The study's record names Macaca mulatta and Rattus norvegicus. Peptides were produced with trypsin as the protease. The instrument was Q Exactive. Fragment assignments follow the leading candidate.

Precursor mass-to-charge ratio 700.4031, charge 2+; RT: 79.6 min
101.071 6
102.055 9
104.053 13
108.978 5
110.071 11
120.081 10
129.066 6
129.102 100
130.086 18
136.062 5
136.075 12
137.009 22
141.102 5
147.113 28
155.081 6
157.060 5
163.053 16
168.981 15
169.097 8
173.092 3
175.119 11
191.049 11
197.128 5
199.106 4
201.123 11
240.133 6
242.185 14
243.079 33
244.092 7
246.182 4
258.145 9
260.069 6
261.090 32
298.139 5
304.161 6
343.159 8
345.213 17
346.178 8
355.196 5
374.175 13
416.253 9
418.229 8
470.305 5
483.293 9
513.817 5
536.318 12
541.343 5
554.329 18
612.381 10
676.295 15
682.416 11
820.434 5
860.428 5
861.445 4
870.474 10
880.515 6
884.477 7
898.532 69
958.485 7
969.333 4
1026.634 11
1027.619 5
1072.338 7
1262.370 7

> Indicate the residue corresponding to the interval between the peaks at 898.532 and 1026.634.
Observed difference: 128.102. Matching residue: lysine (K). Residue mass: 128.095.

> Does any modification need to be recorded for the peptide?
Yes. To be listed: acetylation on the N-terminus.

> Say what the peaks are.
102.055 = a1, 104.053 = imm(M), 129.102 = y1-H2O, 130.086 = y1-NH3, 147.113 = y1, 240.133 = int SGL-H2O, 243.079 = b2-H2O, 258.145 = int SGL, 261.090 = b2, 345.213 = y3, 346.178 = a3, 355.196 = int PSGL, 374.175 = b3, 416.253 = y4, 483.293 = int PSGLK, 513.817 = y10 2+, 554.329 = int PSGLKA, 880.515 = y9-H2O, 898.532 = y9, 1026.634 = y10

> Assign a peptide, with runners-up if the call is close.
(ac)-SMLKPSGLKAPTK (0.99)

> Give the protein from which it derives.
CAP-Gly domain-containing linker protein 1 (Clip1, Q9JK25, Rattus norvegicus), residues 2 to 14; number of other genes with the same peptide: 3.

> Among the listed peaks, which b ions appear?
b2 and b3.

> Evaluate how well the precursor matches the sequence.
The error is +0.8 ppm relative to the theoretical m/z of 700.4025.